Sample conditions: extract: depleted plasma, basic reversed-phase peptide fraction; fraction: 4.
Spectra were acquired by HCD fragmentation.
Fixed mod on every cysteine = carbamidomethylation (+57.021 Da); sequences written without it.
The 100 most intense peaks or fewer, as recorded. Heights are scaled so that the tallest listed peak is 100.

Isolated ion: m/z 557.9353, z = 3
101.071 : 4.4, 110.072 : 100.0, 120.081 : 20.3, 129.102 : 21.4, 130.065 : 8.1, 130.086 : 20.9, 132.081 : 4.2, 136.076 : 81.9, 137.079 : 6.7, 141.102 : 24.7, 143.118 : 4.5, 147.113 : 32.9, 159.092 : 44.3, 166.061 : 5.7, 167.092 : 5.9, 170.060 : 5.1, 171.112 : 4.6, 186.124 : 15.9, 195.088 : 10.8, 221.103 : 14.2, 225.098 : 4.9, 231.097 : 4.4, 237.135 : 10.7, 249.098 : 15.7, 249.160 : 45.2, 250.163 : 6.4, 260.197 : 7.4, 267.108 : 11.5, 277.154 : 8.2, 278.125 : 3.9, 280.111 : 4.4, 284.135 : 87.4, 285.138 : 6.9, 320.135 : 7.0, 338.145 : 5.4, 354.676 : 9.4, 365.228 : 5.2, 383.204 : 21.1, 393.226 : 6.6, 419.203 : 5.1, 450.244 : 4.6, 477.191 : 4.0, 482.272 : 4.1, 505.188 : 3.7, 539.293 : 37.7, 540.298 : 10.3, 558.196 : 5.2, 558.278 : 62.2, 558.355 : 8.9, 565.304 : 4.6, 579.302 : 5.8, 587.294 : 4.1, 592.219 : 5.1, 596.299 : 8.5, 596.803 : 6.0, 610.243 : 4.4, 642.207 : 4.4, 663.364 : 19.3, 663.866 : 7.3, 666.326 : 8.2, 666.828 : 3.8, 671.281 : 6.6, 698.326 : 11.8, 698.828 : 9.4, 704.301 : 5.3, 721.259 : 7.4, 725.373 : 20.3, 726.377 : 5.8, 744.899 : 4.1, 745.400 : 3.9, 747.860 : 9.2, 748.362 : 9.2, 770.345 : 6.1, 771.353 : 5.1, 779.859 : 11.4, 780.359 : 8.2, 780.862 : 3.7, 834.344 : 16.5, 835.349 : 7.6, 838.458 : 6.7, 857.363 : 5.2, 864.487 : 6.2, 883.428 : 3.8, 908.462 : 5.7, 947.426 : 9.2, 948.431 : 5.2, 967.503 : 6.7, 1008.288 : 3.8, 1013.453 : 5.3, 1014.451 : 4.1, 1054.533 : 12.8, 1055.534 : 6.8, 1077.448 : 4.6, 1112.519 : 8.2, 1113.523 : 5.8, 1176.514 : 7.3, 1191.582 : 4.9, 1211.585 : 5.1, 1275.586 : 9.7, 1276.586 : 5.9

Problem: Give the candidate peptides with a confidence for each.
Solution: IYGM[Oxidation]HSELWGVVHGA
Certainty: almost certain, 99%

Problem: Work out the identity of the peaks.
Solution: 110.072 = Imm-H, 136.076 = Imm-Y, 137.079 = Imm-Y+i, 159.092 = Imm-W, 167.092 = HG-CO internal, 195.088 = HG internal, 225.098 = HS internal, 237.135 = VH internal, 249.160 = a(2), 250.163 = a(2)+i, 277.154 = b(2), 284.135 = y(3), 285.138 = y(3)+i, 383.204 = y(4), 393.226 = GVVH internal, 482.272 = y(5), 505.188 = YGM[Oxidation]H internal, 539.293 = y(6), 540.298 = y(6)+i, 587.294 = y(11)-H2O^2, 596.299 = y(11)^2, 596.803 = y(11)^2+i, 666.326 = y(13)-CH4SO^2, 666.828 = y(13)-CH4SO^2+i, 698.326 = y(13)^2, 698.828 = y(13)^2+i, 725.373 = y(7), 726.377 = y(7)+i, 747.860 = y(14)-CH4SO^2, 748.362 = y(14)-CH4SO^2+i, 770.345 = b(7)-CH4SO, 771.353 = b(7)-CH4SO+i, 779.859 = y(14)^2, 780.359 = y(14)^2+i, 780.862 = y(14)^2+2i, 834.344 = b(7), 835.349 = b(7)+i, 838.458 = y(8), 883.428 = b(8)-CH4SO, 947.426 = b(8), 948.431 = b(8)+i, 967.503 = y(9), 1054.533 = y(10), 1055.534 = y(10)+i, 1191.582 = y(11)

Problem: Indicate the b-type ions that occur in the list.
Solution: b2, b7 and b8.

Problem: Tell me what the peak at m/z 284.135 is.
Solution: Identity of m/z 284.135: y(3) - the last 3 residues (HGA), charge 1+.

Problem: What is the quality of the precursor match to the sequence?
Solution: The calculated m/z is 557.9364, so the error is -2.1 ppm.

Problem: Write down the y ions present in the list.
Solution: y3, y4, y5, y6, y7, y8, y9, y10, y11, y13 and y14.